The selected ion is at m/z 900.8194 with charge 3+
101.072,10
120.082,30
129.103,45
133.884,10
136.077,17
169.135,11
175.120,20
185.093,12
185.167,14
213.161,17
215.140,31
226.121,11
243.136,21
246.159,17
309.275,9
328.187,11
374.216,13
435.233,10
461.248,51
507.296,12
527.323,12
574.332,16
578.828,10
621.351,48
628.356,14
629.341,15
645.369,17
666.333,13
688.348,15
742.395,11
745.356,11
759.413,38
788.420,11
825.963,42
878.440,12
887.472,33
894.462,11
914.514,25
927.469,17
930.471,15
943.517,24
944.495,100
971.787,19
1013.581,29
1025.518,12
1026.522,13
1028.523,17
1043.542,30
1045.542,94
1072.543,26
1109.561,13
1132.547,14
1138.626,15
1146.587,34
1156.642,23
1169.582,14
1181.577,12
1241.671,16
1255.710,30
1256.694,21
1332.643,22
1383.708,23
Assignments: none
Putative IDs: unassigned
Neutral mass: 2699.436 Da

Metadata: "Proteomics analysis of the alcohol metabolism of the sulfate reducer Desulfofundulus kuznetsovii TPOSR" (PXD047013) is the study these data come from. The sample comes from Desulfofundulus sp. TPOSR. Protease for the digest: trypsin. Measured on Orbitrap Exploris 480 (HCD).